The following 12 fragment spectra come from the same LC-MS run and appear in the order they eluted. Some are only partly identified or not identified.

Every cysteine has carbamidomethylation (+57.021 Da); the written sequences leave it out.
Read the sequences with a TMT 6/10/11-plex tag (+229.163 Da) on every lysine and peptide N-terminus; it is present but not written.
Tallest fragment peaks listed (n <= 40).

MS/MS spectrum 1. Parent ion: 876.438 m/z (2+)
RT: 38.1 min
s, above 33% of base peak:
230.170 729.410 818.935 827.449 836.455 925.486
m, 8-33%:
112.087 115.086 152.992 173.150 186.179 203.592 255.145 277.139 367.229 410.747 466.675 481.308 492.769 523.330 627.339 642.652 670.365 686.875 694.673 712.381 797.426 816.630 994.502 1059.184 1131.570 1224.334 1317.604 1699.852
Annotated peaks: y6 = 670.37, y9 = 925.49, b1 = 367.23, b2 = 523.33, y2-17 = 255.15, y10-98 = 994.50, y11-98 = 1131.57, b4-98 = 729.41, b7-98^2+ = 492.77, precursor-98^2+ = 827.45, immonium R-17 = 112.09, tag ion = 230.17
Matches:
1. HRHS(ph)PTGPPGFPR, probability 90%

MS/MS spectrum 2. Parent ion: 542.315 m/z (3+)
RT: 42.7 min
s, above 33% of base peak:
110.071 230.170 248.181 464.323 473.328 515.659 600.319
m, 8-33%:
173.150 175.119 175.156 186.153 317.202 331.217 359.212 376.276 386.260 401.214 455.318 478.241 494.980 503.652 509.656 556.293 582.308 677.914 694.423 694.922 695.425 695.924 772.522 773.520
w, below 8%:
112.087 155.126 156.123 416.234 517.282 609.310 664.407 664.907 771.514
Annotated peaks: y1 = 376.28, y2 = 473.33, y4^2+ = 464.32, b1 = 359.21, b2 = 416.23, b3 = 517.28, y2-18 = 455.32, b4-98 = 600.32, a1 = 331.22, precursor-98^3+ = 509.66, tag ion = 230.17
Matches:
1. EGTT(ph)PKPK, probability 98%

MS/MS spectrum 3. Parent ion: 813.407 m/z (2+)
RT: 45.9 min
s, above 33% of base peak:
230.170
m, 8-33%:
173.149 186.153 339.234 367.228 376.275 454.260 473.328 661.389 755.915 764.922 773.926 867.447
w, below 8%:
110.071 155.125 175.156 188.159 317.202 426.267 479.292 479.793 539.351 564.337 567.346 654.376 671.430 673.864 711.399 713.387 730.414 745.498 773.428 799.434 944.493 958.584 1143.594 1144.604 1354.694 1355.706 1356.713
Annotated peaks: y1 = 376.28, y3 = 564.34, y4 = 661.39, b1 = 367.23, b2 = 454.26, b3 = 567.35, b4 = 654.38, b5 = 711.40, y5-98 = 730.41, b7-98 = 867.45, a1 = 339.23, a2 = 426.27, a3 = 539.35, immonium H = 110.07, tag ion = 230.17
Matches:
1. HSLSGSS(ph)PGMK, probability 90%
2. HSLSGS(ph)SPGMK, probability 5%

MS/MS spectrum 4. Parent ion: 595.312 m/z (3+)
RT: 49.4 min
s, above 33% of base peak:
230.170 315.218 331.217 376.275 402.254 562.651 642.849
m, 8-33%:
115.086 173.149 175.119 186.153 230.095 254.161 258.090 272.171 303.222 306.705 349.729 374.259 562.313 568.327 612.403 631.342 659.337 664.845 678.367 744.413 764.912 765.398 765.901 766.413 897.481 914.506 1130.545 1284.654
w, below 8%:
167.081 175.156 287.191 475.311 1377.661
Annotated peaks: y1 = 376.28, y3^2+ = 315.22, b1 = 331.22, b2 = 402.25, b4 = 659.34, y3-17 = 612.40, y3-17^2+ = 306.71, y4-98^2+ = 349.73, y9-98^2+ = 642.85, y10-98^2+ = 678.37, a1 = 303.22, a2 = 374.26, a4 = 631.34, precursor-98^3+ = 562.65, int PC-28 = 230.10, int PR = 254.16, int PC = 258.09, tag ion = 230.17
Matches:
1. TAPCISES(ph)PRK, probability 98%

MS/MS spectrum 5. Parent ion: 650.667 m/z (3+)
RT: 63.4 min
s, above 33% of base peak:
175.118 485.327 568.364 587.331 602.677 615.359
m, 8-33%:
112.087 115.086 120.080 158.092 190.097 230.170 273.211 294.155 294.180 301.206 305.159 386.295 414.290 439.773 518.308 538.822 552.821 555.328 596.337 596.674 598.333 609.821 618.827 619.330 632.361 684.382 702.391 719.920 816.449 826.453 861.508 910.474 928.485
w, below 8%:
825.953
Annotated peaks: y1 = 175.12, y4 = 518.31, y5 = 615.36, b1 = 301.21, b2 = 414.29, b3 = 485.33, b4 = 632.36, y1-17 = 158.09, y2-17 = 305.16, y5-17 = 598.33, y6-98 = 684.38, y8-98 = 910.47, b4-64 = 568.36, b10-98^2+ = 619.33, a1 = 273.21, a2 = 386.30, int PPV = 294.18, immonium R-17 = 112.09, immonium F = 120.08, tag ion = 230.17
Matches:
1. ALAM(ox)PGRPES(ph)PPVFR, probability 99%

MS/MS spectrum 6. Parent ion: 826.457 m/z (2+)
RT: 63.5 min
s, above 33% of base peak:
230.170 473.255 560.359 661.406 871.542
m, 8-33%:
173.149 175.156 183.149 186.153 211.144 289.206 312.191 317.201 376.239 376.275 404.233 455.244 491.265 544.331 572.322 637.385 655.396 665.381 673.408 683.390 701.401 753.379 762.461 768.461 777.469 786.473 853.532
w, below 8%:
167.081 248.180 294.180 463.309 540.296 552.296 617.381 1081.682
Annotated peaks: y1 = 376.28, y2 = 463.31, y3 = 560.36, y4 = 661.41, y6 = 871.54, y8 = 1081.68, b1 = 317.20, b2 = 404.23, y6-18 = 853.53, b3-98 = 473.26, b5-98 = 683.39, a1 = 289.21, a2 = 376.24, precursor-98^2+ = 777.47, int PI-28 = 183.15, int PI = 211.14, int PLT-18 = 294.18, int PLT = 312.19, tag ion = 230.17
Matches:
1. SSS(ph)PIPLTPSK, probability 98%

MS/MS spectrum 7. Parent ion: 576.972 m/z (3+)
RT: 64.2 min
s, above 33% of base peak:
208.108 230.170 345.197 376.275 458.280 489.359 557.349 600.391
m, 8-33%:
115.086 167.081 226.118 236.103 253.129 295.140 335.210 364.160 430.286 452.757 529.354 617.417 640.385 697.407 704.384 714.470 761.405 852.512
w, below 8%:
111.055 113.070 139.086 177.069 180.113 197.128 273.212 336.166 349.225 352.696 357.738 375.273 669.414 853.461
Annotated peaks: y1 = 376.28, y2 = 489.36, y3 = 617.42, y4 = 714.47, y4^2+ = 357.74, b1 = 345.20, b2 = 458.28, b3 = 557.35, b4 = 704.38, b5 = 761.41, y3-17 = 600.39, y4-17^2+ = 349.23, b4-64 = 640.39, b5-64 = 697.41, a2 = 430.29, a3 = 529.35, int PQ = 226.12, tag ion = 230.17
Matches:
1. DLVM(ox)GSS(ph)PQLK, probability 80%
2. DLVM(ox)GS(ph)SPQLK, probability 15%

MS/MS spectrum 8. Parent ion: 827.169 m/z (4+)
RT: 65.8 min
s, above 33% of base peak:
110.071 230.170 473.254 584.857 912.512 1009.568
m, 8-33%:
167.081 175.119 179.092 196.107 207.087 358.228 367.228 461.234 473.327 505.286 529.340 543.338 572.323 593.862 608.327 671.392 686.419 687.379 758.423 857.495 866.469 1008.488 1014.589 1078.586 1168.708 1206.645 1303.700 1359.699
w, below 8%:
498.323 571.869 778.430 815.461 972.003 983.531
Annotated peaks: y1 = 175.12, y6 = 686.42, y7 = 815.46, y8 = 912.51, y9 = 1009.57, y9^2+ = 505.29, b1 = 358.23, b2 = 473.25, b3 = 572.32, b4 = 671.39, b6^2+ = 543.34, y10-98 = 1078.59, y11-98^2+ = 608.33, y13-98 = 1359.70, b7-98 = 1168.71, b7-98^2+ = 584.86, immonium H = 110.07, tag ion = 230.17
Matches:
1. QDVVGKT(ph)PPSTTVGSHS(ph)PPETPVLTR, probability 80%
2. QDVVGKTPPS(ph)TTVGSHS(ph)PPETPVLTR, probability 5%

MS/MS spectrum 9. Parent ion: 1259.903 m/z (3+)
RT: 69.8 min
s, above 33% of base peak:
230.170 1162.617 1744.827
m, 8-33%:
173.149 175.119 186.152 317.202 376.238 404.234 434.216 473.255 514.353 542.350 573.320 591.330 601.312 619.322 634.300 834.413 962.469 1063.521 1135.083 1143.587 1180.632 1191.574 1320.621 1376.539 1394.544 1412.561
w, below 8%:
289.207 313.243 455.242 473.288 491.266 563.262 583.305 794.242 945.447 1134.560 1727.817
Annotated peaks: y1 = 175.12, y3 = 434.22, y4 = 563.26, y5 = 634.30, y7 = 834.41, y8 = 962.47, y9 = 1063.52, y10 = 1134.56, y11 = 1191.57, y12 = 1320.62, y17 = 1744.83, y20^2+ = 1143.59, b1 = 317.20, b2 = 404.23, b3 = 491.27, b4 = 619.32, y8-17 = 945.45, y17-17 = 1727.82, y20-17^2+ = 1135.08, b3-18 = 473.26, b4-18 = 601.31, b11-98 = 1394.54, a1 = 289.21, a2 = 376.24, a4 = 591.33, int PSK = 542.35, tag ion = 230.17
Matches:
1. SSSQPS(ph)SCCSDPSKPGGNVEGATQSLAEQMR, probability 45%
2. SSSQPSS(ph)CCSDPSKPGGNVEGATQSLAEQMR, probability 30%
3. SSSQPSSCCS(ph)DPSKPGGNVEGATQSLAEQMR, probability 15%

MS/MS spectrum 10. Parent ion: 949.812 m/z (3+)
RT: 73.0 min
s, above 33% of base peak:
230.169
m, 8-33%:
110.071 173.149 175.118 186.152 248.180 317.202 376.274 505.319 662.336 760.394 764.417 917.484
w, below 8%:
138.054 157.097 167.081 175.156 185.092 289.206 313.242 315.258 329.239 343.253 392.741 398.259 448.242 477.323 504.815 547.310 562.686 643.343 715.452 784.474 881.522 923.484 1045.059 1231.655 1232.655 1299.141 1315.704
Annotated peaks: y1 = 376.27, y2 = 505.32, y4 = 764.42, y8 = 1231.66, b1 = 317.20, b2 = 448.24, b3 = 547.31, b4 = 662.34, a1 = 289.21, tag ion = 230.17, y8 isotope = 1232.66
Matches:
1. SMVDASEEKT(ph)PEQIMQEK, probability 55%
2. SMVDAS(ph)EEKTPEQIMQEK, probability 35%

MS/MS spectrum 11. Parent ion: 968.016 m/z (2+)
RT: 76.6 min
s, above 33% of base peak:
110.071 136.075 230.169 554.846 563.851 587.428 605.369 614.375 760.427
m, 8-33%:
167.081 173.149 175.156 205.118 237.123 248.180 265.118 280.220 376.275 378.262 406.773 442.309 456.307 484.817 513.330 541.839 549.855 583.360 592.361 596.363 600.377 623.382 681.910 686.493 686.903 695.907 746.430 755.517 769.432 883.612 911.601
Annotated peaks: y2 = 205.12, b1 = 587.43, b2 = 686.49, b3-98 = 755.52, b5-98 = 911.60, b7-98^2+ = 513.33, b8-98^2+ = 563.85, b9-98^2+ = 614.38, b10-98^2+ = 695.91, b11-98^2+ = 760.43, immonium Y = 136.08, tag ion = 230.17
Matches:
1. KVS(ph)GVGGTTYEISV, probability 99%

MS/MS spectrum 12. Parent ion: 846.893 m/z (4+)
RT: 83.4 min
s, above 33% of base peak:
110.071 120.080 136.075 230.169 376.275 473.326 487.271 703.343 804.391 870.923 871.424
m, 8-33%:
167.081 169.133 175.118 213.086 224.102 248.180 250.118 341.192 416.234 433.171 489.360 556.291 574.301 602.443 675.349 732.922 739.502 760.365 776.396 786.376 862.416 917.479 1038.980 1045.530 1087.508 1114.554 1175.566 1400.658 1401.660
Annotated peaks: y1 = 175.12, y11 = 1400.66, y14^2+ = 870.92, b2 = 416.23, b3 = 487.27, b4 = 574.30, b5 = 703.34, b6 = 804.39, b7 = 917.48, b8 = 1045.53, y14-17^2+ = 862.42, b4-18 = 556.29, b6-18 = 786.38, b9-98 = 1114.55, a5 = 675.35, a6 = 776.40, int DP = 213.09, int PSR = 341.19, int PGYD = 433.17, immonium F = 120.08, immonium Y = 136.08, tag ion = 230.17, y14^2+ isotope = 871.42, y11 isotope = 1401.66
Matches:
1. GEASETLQS(ph)PGYDPSRPESFFQQSFQR, probability 60%
2. GEASETLQSPGY(ph)DPSRPESFFQQSFQR, probability 25%

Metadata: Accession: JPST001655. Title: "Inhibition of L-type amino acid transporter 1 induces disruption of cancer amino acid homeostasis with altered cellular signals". Organism: Homo sapiens. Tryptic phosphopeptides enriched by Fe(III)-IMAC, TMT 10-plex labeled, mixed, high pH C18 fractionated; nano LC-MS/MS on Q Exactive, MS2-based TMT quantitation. Experimental condition: material: biliary tract cancer cells; strain: KKU-100; time: 15 min; extract: Fe(III)-IMAC phosphopeptide enrichment. Protein digestion was performed with trypsin. Instrument | Q Exactive.